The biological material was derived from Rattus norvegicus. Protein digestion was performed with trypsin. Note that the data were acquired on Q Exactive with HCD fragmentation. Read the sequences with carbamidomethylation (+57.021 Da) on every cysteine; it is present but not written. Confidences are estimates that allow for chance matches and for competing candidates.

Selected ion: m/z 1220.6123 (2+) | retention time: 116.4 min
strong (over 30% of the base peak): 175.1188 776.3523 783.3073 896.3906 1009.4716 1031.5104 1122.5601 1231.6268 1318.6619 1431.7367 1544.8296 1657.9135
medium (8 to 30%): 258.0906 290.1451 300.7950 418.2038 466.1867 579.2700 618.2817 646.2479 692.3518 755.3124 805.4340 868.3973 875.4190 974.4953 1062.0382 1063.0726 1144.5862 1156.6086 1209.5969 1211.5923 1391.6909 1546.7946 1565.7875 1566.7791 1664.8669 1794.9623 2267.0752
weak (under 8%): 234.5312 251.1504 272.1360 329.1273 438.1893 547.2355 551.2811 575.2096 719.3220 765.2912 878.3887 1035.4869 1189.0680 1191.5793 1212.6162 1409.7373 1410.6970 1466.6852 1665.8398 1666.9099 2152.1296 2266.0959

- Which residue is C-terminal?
  Arginine, symbol R.

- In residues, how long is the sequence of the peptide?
  It has 23 residues.

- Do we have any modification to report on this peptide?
  Modified: yes (deamidation on N22).

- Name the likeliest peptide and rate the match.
  STEPCAHLLISSIGVVGTAEQN(deam)R
Est. probability: 98%

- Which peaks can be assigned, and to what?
  1318.6619 y13 | 1431.7367 y14 | 1544.8296 y15 | 1009.4716 b9 | 1122.5601 b10 | 896.3906 b8 | 1031.5104 y10 | 1657.9135 y16 | 783.3073 b7 | 175.1188 y1 | 776.3523 y7 | 1231.6268 y12 | 875.4190 y8 | 290.1451 y2 | 1794.9623 y17 | 1144.5862 y11 | 755.3124 a7 | 868.3973 a8 | 1062.0382 y20^2 | 579.2700 int PCAHL | 418.2038 y3 | 1391.6909 b13-18 | 692.3518 int PCAHLL | 1566.7791 b15 M+1 | 1664.8669 b16 | 1211.5923 parent-18^2 | 618.2817 y5 | 646.2479 b6 | 1209.5969 b11 | 974.4953 y9 | 466.1867 int PCAH | 1565.7875 b15 | 258.0906 int PC | 329.1273 int PCA | 765.2912 b7-18 | 1191.5793 b11-18 | 2266.0959 b22 | 878.3887 b8-18 | 272.1360 y2-18 | 575.2096 b5 | 251.1504 int HL | 719.3220 y6